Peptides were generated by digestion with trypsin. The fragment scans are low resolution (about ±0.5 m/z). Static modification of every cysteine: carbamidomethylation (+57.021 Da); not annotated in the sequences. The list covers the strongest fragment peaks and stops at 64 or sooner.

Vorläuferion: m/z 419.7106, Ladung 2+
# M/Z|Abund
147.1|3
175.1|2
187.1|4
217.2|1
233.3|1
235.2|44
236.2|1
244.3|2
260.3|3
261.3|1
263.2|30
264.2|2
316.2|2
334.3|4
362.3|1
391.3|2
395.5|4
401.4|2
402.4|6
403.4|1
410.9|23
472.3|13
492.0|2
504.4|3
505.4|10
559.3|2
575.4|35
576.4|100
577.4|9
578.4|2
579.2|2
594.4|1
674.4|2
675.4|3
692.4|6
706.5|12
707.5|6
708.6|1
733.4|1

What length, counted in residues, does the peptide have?
7 residues.

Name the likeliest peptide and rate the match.
DFANMIK
Posterior probability: 0.98
Could also be: -

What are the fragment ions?
y1 +K 147.1
y2 +I 260.3
y3 +M 391.3
y4 +N 505.4
y5 +A 576.4
b2 +DF 263.2
b3 +A 334.3
b5 +NM 579.2
b6 +I 692.4
y6-NH3 706.5
b6-H2O 674.4
b6-NH3 675.4
a2 235.2
prec-H2O 2+ 410.9
y5 M+1 577.4
y6-NH3 M+1 707.5

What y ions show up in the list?
y1, y2, y3, y4 and y5.

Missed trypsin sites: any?
No, none.